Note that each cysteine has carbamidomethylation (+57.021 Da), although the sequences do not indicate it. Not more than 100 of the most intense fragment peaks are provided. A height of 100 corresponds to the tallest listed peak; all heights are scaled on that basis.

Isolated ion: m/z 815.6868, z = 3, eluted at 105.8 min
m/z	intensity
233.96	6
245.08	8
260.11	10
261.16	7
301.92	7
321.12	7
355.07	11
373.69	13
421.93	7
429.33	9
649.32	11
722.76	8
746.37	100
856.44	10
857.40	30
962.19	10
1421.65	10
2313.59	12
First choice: FYFNGEYAGFDEMQPTAESGGK
Est. probability: 60%
Also possible: something unlisted 40%
Assignments: 261.16 = y3; 649.32 = y7; 746.37 = y8; 373.69 = y8^2; 857.40 = y9-NH3; 245.08 = internal-DE; 260.11 = internal-MQ

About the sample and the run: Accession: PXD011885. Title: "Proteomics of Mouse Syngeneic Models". Species of origin: Mus musculus. Experimental condition: strain: F9; tumor type: teratocarcinoma; extract: membrane-enriched fraction. Protease: trypsin. Spectra were recorded on Q Exactive using HCD fragmentation.